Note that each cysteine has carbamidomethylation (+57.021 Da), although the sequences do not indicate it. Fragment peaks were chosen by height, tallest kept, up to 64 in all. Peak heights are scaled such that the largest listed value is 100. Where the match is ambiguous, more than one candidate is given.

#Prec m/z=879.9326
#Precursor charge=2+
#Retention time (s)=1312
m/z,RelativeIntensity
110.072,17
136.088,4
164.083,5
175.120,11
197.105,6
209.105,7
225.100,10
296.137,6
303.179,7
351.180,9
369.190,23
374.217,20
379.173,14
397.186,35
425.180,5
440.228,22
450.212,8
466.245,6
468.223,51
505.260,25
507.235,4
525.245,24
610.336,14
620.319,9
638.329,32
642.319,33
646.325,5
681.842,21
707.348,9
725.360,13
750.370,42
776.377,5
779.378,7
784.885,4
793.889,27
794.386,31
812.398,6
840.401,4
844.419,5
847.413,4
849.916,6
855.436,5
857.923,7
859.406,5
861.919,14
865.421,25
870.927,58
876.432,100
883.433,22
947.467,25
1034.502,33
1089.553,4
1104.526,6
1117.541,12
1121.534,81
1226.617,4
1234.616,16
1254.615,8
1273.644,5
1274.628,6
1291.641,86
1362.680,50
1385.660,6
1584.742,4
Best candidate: ATSHAGLSSAPHHMAQR
ID confidence: secure, 99%
Mods: none
Chemical formula: C72H115N27O23S
Matched intensity: 92%
Source protein: Ankyrin repeat domain-containing protein 55 (ANKRD55, Q3KP44)
Precursor neutral mass: 1757.851 Da
Residues the ladder does not order: none
Peak labels:
y7 876.432
y12 1291.641
y10 1121.534
parent-H2O++ 870.927
b5 468.223
y13 1362.680
y14++ 750.370
b4 397.186
y5 642.319
y9 1034.502
b7 638.329
b9-H2O 794.386
y15++ 793.889
b10-H2O 865.421
y8 947.467
y4 505.260
b6 525.245
a4 369.190
b10 883.433
a5 440.228
y13++ 681.842
y3 374.217
imm H 110.072
y11 1234.616
b4-H2O 379.173
a7 610.336
b8 725.360
b12 1117.541
y1 175.120
internal SH 225.100
b7-H2O 620.319
b8-H2O 707.348
b5-H2O 450.212
b13 1254.615
y2 303.179
y6 779.378
internal HA 209.105
internal SHA 296.137
internal SH-CO 197.105
b9 812.398
y7-NH3 859.406
y16++ 844.419
y12++ 646.325
a10 855.436
y15-H2O++ 784.885
b6-H2O 507.235
b16 1584.742
a13 1226.617
a12 1089.553

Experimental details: Sample organism: Homo sapiens. Protease used: trypsin. Fragmentation = HCD.